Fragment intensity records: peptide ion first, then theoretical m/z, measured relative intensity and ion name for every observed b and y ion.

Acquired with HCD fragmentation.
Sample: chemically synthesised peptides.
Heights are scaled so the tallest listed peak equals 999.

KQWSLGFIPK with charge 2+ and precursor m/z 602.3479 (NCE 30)
(147.113,77) "y1"
(244.166,999) "y2"
(257.161,60) "b2"
(357.250,53) "y3"
(424.227,6) "b7^2"
(443.240,43) "b3"
(504.318,8) "y4"
(529.295,93) "b9^2"
(530.272,6) "b4"
(538.300,24) "y9^2"
(561.340,71) "y5"
(643.356,28) "b5"
(674.424,39) "y6"
(700.378,41) "b6"
(761.456,121) "y7"
(847.446,162) "b7"
(947.535,375) "y8"
(960.530,388) "b8"
(1057.583,8) "b9"
(1075.594,161) "y9"

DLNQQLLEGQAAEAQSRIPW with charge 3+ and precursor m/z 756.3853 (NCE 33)
(205.097,232) "y1"
(229.118,82) "b2"
(302.150,999) "y2"
(343.161,72) "b3"
(415.234,93) "y3"
(471.220,91) "b4"
(571.335,54) "y4"
(599.278,92) "b5"
(658.367,147) "y5"
(712.362,139) "b6"
(786.426,122) "y6"
(825.446,57) "b7"
(857.463,188) "y7"
(954.489,25) "b8"
(986.505,139) "y8"
(1057.542,97) "y9"
(1128.580,50) "y10"

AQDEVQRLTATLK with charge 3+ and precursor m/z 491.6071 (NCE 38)
(147.113,999) "y1"
(200.103,424) "b2"
(260.197,436) "y2"
(315.130,62) "b3"
(361.245,175) "y3"
(401.761,61) "y7^2"
(432.282,133) "y4"
(465.790,162) "y8^2"
(515.324,232) "y9^2"
(533.329,123) "y5"
(579.846,243) "y10^2"
(637.359,571) "y11^2"
(646.413,75) "y6"
(701.388,17) "y12^2"
(802.515,78) "y7"
(930.573,79) "y8"
(1029.641,66) "y9"
(1041.532,18) "b9"

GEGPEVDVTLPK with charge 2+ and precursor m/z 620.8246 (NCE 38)
(147.113,116) "y1"
(187.071,175) "b2"
(244.093,44) "b3"
(244.166,999) "y2"
(341.146,9) "b4"
(357.250,108) "y3"
(458.297,98) "y4"
(470.188,4) "b5"
(499.282,107) "y9^2"
(557.366,92) "y5"
(672.393,239) "y6"
(771.461,204) "y7"
(900.504,160) "y8"
(997.556,24) "y9"
(1054.578,42) "y10"

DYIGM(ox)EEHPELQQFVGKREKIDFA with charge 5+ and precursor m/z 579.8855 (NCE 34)
(237.123,348) "y2"
(279.098,999) "b2"
(352.150,42) "y3"
(392.182,72) "b3"
(437.247,40) "y11^3"
(449.203,27) "b4"
(503.788,26) "y8^2"
(532.298,190) "y9^2"
(581.833,257) "y10^2"
(593.329,70) "y5"
(655.367,379) "y11^2"
(681.365,103) "y17^3"
(719.396,189) "y12^2"
(724.380,71) "y18^3"
(767.394,172) "y19^3"
(783.425,84) "y13^2"
(816.406,88) "y20^3"
(835.413,410) "y21^3"
(839.967,89) "y14^2"
(904.489,78) "y15^2"
(953.015,349) "y16^2"
(1021.545,49) "y17^2"
(1063.589,78) "y9"
(1162.658,49) "y10"

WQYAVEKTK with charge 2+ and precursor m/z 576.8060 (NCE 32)
(147.113,57) "y1"
(248.160,112) "y2"
(315.145,440) "b2"
(376.255,142) "y3"
(419.737,9) "y7^2"
(453.229,9) "b7^2"
(478.208,52) "b3"
(483.766,29) "y8^2"
(505.298,144) "y4"
(549.246,25) "b4"
(604.366,139) "y5"
(648.314,8) "b5"
(675.404,280) "y6"
(838.467,999) "y7"
(905.452,6) "b7"
(966.525,160) "y8"
(1006.499,15) "b8"

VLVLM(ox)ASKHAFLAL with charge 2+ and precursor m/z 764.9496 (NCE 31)
(132.102,28) "y1"
(203.139,108) "y2"
(213.160,999) "b2"
(312.228,525) "b3"
(316.223,30) "y3"
(425.312,103) "b4"
(463.292,26) "y4"
(498.289,107) "b9^2"
(533.807,306) "b10^2"
(552.797,42) "y10^2"
(572.348,48) "b5"
(607.342,333) "b11^2"
(609.339,137) "y11^2"
(643.385,50) "b6"
(658.873,116) "y12^2"
(663.884,305) "b12^2"
(671.388,71) "y6"
(699.402,169) "b13^2"
(715.415,44) "y13^2"
(730.417,11) "b7"
(799.482,56) "y7"
(858.512,12) "b8"
(886.515,87) "y8"
(957.552,153) "y9"
(1066.608,67) "b10"
(1104.587,168) "y10"
(1213.676,54) "b11"
(1217.671,131) "y11"
(1316.740,63) "y12"

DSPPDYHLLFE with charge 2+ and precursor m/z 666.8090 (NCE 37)
(148.060,436) "y1"
(203.066,126) "b2"
(295.129,999) "y2"
(300.119,10) "b3"
(408.213,22) "y3"
(517.253,26) "y8^2"
(519.748,10) "b9^2"
(565.779,60) "y9^2"
(658.356,77) "y5"
(675.262,12) "b6"
(812.321,66) "b7"
(821.419,55) "y6"
(925.405,60) "b8"
(936.446,24) "y7"
(1033.499,151) "y8"
(1038.489,25) "b9"
(1130.552,98) "y9"

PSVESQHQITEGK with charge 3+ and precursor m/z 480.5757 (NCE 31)
(147.113,152) "y1"
(185.092,253) "b2"
(204.134,520) "y2"
(284.160,55) "b3"
(333.177,98) "y3"
(383.180,86) "b7^2"
(406.717,159) "y7^2"
(413.203,73) "b4"
(434.225,254) "y4"
(447.209,258) "b8^2"
(470.746,17) "y8^2"
(500.235,26) "b5"
(503.751,62) "b9^2"
(514.262,233) "y9^2"
(547.309,234) "y5"
(554.275,53) "b10^2"
(578.783,285) "y10^2"
(618.796,55) "b11^2"
(628.318,458) "y11^2"
(647.307,30) "b12^2"
(671.833,999) "y12^2"
(675.367,188) "y6"
(765.353,69) "b7"
(812.426,148) "y7"
(893.411,33) "b8"
(940.485,30) "y8"
(1027.517,82) "y9"
(1156.559,67) "y10"

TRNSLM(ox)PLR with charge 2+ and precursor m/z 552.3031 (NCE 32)
(175.119,999) "y1"
(258.156,163) "b2"
(360.179,78) "b6^2"
(372.199,48) "b3"
(385.256,304) "y3"
(408.705,44) "b7^2"
(459.231,99) "b4"
(501.779,66) "y8^2"
(532.291,48) "y4"
(572.315,218) "b5"
(645.375,60) "y5"
(719.350,401) "b6"
(732.407,143) "y6"
(846.450,185) "y7"
(929.487,130) "b8"

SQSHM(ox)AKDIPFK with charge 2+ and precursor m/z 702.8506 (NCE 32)
(147.113,508) "y1"
(216.098,176) "b2"
(294.181,152) "y2"
(391.234,999) "y3"
(440.189,110) "b4"
(504.318,324) "y4"
(551.789,227) "y9^2"
(587.224,96) "b5"
(595.305,208) "y10^2"
(818.477,138) "y7"
(901.383,221) "b8"
(965.512,106) "y8"
(1014.467,279) "b9"
(1258.589,176) "b11"